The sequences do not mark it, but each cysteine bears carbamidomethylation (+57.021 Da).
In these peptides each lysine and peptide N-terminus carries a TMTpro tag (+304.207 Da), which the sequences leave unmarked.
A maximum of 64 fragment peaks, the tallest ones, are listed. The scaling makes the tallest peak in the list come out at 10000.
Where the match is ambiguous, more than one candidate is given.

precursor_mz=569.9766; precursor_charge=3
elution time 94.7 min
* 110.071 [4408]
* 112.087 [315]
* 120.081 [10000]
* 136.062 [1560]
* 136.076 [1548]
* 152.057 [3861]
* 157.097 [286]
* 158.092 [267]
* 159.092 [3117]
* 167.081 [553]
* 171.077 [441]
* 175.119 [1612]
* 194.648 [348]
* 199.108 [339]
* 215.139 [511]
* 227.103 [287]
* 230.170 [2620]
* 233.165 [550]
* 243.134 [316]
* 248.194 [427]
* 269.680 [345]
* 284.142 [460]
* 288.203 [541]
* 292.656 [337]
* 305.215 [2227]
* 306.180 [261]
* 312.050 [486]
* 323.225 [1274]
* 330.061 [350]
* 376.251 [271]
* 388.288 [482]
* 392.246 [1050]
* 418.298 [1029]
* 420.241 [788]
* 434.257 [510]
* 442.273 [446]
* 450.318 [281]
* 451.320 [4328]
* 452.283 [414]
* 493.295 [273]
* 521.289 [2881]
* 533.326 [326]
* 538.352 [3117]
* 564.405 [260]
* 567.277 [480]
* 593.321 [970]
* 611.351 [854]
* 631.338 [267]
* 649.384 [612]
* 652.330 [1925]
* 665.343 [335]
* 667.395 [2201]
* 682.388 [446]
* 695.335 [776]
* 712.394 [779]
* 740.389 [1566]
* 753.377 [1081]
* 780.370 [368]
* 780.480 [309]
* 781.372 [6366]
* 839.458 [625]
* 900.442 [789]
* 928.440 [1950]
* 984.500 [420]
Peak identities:
immonium F	120.081
int. IE-CO	215.139
int. IE	243.134
y2 2+	269.680
intact tag	305.215
b1	392.246
y1	451.320
a2	493.295
b2	521.289
y2	538.352
y3-H2O	649.384
b3	652.330
y3	667.395
a4	753.377
y4	780.480
b4	781.372
a5	900.442
b5	928.440
Top hit: SEMEFIESK
Confidence in the match: 99%
Other candidates: none
Modified residues: only the fixed ones | Bonds covered: 8 of 8 | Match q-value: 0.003 | Order taken from the database: none

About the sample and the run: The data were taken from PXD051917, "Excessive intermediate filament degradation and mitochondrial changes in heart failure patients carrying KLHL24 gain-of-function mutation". The sample originates from Homo sapiens. The proteins were cleaved with trypsin. Mass spectrometer Orbitrap Exploris 480, fragmentation HCD.